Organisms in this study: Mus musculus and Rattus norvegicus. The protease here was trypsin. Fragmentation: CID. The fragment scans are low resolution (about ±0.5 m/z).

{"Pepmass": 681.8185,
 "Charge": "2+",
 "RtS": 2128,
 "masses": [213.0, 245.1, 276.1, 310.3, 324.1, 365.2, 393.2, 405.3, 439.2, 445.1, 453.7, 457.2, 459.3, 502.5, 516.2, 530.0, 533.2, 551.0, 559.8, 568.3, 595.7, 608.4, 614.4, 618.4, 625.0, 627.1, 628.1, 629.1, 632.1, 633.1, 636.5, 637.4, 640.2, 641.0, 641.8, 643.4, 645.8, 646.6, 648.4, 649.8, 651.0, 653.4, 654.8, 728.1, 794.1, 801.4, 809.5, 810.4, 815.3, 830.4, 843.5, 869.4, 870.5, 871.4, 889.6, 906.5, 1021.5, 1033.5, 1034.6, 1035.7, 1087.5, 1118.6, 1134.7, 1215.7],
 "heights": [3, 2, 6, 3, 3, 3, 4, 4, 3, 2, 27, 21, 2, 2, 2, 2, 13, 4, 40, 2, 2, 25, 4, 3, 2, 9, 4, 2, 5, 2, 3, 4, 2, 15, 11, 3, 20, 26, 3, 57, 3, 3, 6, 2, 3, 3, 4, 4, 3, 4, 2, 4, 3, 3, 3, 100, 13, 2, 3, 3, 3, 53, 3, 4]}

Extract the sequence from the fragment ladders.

In neutral form, the 2+ precursor at m/z 681.8185 has a mass of 1361.622 Da.

y ions in order from the C-terminus, measured from water plus a proton (19.018):
y2 276.1: +257.1 = a gap that may be A + W, or C(+57.02) + P, or E + K/Q, or R + T (this step gives no order)
y4 533.2: +257.1 = a gap that may be A + W, or C(+57.02) + P, or E + K/Q, or R + T (this step gives no order)
y5 646.6: +113.4 = L/I
y6 809.5: +162.9 = Y
y7 906.5: +97.0 = P
y8 1021.5: +115.0 = D
y9 1118.6: +97.1 = P
y10 1215.7: +97.1 = P
Delta mass, final y ion to intact peptide (MH+): 146.9 = maybe F, or M(+15.99)

b ions in order from the N-terminus, measured from a proton (1.007):
b2 245.1: +244.1 = a gap that may be D + E, or F + P, or L/I + M, or M(+15.99) + P (this step gives no order)
b4 457.2: +212.1 = a gap that may be D + P, or L/I + V (this step gives no order)
b? 830.4: +373.2 = a gap (residues unknown)
b? 1087.5: +257.1 = a gap that may be A + W, or C(+57.02) + P, or E + K/Q, or R + T (this step gives no order)
The gap from the last b ion to the whole peptide (MH+, less water) is 257.1, which corresponds to a gap that may be A + W, or C(+57.02) + P, or E + K/Q, or R + T (this step gives no order)

Sequence with mass gaps: [gap 146.9]PPDPYL[gap 257.1][gap 257.1]. Each L may be isoleucine.

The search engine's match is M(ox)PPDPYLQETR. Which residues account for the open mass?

Gap 146.9 -> M(ox) (147.035)
Gap 257.1 -> QE (257.101)
Gap 257.1 -> TR (257.149)
Its calculated mass is 1361.629 Da, and the precursor gives 1361.622.

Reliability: 0.99
Assigned peaks: y2 276.1 | y4 533.2 | y5 646.6 | y6 809.5 | y7 906.5 | y7++ 453.7 | y8 1021.5 | y9 1118.6 | y9++ 559.8 | y10 1215.7 | y10++ 608.4 | b2 245.1 | b4 457.2 | b7 830.4 | b9 1087.5 | y4-NH3 516.2 | b3-H2O 324.1 | b4-H2O 439.2